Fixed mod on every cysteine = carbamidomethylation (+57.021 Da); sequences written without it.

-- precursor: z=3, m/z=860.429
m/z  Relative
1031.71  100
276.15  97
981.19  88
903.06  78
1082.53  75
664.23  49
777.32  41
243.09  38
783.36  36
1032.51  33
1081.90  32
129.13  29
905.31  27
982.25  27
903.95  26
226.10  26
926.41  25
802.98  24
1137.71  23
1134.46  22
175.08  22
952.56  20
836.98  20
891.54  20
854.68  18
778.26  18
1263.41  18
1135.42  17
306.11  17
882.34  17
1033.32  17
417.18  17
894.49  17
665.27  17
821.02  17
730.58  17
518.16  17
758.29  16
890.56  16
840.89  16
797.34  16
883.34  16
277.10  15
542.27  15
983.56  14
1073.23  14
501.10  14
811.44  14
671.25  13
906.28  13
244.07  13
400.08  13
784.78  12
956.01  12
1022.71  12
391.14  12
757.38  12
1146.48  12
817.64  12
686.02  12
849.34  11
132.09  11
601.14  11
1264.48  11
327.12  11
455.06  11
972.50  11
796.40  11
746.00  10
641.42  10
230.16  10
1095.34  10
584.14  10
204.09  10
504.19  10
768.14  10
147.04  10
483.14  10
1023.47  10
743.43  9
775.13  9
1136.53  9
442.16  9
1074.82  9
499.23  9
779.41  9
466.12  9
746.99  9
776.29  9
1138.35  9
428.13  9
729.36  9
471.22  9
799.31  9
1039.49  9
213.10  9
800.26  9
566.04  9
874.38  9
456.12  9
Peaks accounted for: 175.08 (y1), 276.15 (y2), 391.14 (y3), 504.19 (y4), 664.23 (y5), 777.32 (y6), 905.31 (y7), 1134.46 (y9), 1263.41 (y10), 746.00 (y12 2+), 802.98 (y13 2+), 903.06 (y15 2+), 952.56 (y16 2+), 981.19 (y17 2+), 1031.71 (y18 2+), 1082.53 (y19 2+), 1146.48 (y20 2+), 417.18 (b4), 518.16 (b5), 400.08 (b4-NH3), 501.10 (b5-NH3), 758.29 (b8-NH3), 147.04 (a2), 854.68 (p-H2O 3+), 665.27 (y5 isotope), 778.26 (y6 isotope), 906.28 (y7 isotope), 1135.42 (y9 isotope), 1264.48 (y10 isotope)
Likeliest peptide: SSNQTTGVSINKVETQQLCLDTR
How sure: 99%
Modified residues: only the fixed ones | Molecular formula: C104H179N33O41S | Bonds covered: 17 of 22 | Protein match: Eukaryotic translation initiation factor 3 subunit A (eIF3a, Q9VN25) | Organism: Drosophila melanogaster | Precursor neutral mass: 2578.265 Da | Order not shown by the fragments: S1-N3, S9-I10, K12-V13, T15-Q16

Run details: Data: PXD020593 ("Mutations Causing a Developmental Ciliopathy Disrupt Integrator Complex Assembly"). Species listed for the study: Drosophila melanogaster and Homo sapiens. Recorded for this sample: strain: S2. The peptides result from digestion with trypsin. For these measurements the instrument was Orbitrap Fusion. Fragment m/z values are accurate only to about 0.5.